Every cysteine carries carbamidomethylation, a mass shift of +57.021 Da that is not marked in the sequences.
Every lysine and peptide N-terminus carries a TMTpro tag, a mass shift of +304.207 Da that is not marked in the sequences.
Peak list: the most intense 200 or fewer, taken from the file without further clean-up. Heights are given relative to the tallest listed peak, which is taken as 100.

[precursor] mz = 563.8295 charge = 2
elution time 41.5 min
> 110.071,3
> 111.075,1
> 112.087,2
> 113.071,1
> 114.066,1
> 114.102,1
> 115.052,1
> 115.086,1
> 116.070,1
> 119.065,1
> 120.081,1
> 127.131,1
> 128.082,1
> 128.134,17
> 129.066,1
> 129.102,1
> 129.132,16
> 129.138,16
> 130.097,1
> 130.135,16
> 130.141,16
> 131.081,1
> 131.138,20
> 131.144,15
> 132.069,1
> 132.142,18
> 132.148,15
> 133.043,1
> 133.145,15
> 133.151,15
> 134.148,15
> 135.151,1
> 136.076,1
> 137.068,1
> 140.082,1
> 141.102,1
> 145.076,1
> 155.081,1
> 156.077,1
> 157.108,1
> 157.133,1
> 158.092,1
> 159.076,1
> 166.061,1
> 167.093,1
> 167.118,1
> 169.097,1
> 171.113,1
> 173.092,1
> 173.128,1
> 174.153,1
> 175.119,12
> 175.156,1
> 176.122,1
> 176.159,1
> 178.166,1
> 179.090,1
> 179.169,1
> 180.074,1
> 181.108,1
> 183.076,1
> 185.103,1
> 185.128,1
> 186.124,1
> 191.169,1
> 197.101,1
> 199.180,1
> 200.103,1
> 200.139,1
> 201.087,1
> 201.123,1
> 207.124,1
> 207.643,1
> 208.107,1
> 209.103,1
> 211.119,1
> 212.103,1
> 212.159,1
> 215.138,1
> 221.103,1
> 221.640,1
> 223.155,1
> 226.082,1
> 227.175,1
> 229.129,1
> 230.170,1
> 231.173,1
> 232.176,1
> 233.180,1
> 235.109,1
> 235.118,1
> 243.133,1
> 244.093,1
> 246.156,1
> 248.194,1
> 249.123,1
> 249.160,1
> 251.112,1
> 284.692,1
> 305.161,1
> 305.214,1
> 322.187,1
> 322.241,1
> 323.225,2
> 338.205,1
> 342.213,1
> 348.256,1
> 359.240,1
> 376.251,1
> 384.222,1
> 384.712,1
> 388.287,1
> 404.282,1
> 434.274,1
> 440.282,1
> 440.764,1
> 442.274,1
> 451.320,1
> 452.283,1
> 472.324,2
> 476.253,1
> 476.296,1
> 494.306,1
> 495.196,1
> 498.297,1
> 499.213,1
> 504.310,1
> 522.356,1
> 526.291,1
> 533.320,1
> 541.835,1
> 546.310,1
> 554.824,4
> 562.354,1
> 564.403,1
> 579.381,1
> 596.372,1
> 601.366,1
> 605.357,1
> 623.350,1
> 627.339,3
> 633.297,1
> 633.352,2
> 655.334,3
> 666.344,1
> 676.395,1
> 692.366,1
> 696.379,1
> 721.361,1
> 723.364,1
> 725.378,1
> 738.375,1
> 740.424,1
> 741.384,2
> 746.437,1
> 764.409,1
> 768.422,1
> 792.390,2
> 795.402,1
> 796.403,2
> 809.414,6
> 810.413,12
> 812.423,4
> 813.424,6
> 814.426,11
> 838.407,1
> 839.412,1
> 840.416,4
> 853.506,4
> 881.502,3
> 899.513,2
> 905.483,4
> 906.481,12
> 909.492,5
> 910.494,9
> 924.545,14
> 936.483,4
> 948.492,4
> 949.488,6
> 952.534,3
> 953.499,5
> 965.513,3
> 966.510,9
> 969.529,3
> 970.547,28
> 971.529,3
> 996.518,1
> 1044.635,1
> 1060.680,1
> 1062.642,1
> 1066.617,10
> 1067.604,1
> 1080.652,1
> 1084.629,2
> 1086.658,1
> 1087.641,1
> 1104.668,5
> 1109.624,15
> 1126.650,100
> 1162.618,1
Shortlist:
  AQEILAR plus a sodium ion in place of a proton (+21.982 Da), site not determined (prob. 0.40)
Peak labels:
mz,ion
112.087,imm R-NH3
127.131,tag reporter
128.134,tag reporter
129.132,tag reporter
129.138,tag reporter
130.135,tag reporter
130.141,tag reporter
131.138,tag reporter
131.144,tag reporter
132.142,tag reporter
132.148,tag reporter
133.145,tag reporter
133.151,tag reporter
134.148,tag reporter
135.151,tag reporter
157.108,y1-H2O
158.092,y1-NH3
175.119,y1
176.122,y1 M+1
229.129,y2-NH3
246.156,y2
305.214,whole tag
342.213,y3-NH3
348.256,a1
359.240,y3
376.251,b1
472.324,y4
504.310,b2
554.824,prec-H2O++
623.350,y5
627.339,a3
655.334,b3
740.424,a4
768.422,b4
853.506,a5
881.502,b5
924.545,a6
952.534,b6
1126.650,prec

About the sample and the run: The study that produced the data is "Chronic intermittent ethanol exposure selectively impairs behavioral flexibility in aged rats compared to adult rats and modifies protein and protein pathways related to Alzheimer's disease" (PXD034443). The sample was obtained from Rattus norvegicus. Experimental condition: material: hippocampus; time: aged (70 weeks old at start); tmt mix: ethanol gavage and water gavage rats; fraction: 23. Digestion: trypsin. The measurements were made on Q Exactive HF.